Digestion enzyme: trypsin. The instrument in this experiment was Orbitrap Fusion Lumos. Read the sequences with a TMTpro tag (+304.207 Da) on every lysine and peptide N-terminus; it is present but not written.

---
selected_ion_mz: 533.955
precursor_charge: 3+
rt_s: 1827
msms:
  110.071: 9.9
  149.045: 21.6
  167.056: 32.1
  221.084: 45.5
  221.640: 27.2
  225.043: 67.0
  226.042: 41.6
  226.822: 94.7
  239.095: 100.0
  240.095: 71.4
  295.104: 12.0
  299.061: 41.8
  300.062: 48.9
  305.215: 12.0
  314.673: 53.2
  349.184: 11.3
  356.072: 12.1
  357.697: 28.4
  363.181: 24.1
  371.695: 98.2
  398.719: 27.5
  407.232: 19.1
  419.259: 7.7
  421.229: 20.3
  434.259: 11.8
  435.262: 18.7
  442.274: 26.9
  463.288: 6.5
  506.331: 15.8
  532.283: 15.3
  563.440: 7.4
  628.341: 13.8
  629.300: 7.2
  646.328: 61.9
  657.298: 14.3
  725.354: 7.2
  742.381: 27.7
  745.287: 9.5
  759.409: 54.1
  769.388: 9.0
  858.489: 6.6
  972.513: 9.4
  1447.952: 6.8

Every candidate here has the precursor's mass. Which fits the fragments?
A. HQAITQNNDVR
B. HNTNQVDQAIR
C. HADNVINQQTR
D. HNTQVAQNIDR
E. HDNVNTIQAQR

It is C, HADNVINQQTR.

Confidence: 99%
Annotated peaks: 532.283 y4; 646.328 y5; 759.409 y6; 858.489 y7; 442.274 b1; 221.640 b1++; 628.341 b3; 314.673 b3++; 742.381 b4; 371.695 b4++; 421.229 b5++; 629.300 y5-NH3; 725.354 b4-NH3; 363.181 b4-NH3++; 110.071 H immonium; 305.215 tag ion